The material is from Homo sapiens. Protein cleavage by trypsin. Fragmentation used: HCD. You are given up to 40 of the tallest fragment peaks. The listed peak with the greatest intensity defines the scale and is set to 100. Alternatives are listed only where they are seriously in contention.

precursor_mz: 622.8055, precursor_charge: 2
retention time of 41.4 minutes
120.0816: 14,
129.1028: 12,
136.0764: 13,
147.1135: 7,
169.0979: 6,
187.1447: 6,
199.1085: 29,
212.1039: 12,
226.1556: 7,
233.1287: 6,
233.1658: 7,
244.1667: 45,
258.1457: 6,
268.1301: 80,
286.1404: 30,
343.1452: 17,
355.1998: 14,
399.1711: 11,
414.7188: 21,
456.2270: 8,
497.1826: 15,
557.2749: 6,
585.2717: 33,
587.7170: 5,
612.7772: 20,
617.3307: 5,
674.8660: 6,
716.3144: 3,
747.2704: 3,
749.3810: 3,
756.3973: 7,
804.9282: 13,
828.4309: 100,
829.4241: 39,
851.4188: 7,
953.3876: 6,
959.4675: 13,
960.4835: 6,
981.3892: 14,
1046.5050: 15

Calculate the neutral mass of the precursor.
1243.596 Da, the result of (m/z minus 1.00728) times 2.

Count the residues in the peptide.
11 amino acid residues.

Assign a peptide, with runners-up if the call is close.
[+42.0106]-GVSMPNMLEPK, 0.99

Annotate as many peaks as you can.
{"y1": 147.1135, "y2": 244.1667, "y5": 617.3307, "y7": 828.4309, "y7++": 414.7188, "y8": 959.4675, "y9": 1046.5050, "b2": 199.1085, "b3": 286.1404, "y1-H2O": 129.1028, "y2-H2O": 226.1556, "y3-H2O": 355.1998, "b3-H2O": 268.1301, "b4-H2O": 399.1711, "a3": 258.1457, "int(PN)": 212.1039, "int(MPN)": 343.1452, "int(PNML)": 456.2270, "int(PNMLE)": 585.2717}

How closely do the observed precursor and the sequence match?
Calc. m/z 622.8043, error +1.9 ppm.

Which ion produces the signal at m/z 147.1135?
The ion at m/z 147.1135 is y1, corresponding to the last residue (K), charge 1+.

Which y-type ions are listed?
y1, y2, y5, y7, y8 and y9.

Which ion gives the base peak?
The ion at m/z 828.4309 is y7, corresponding to the last 7 residues (PNMLEPK), charge 1+.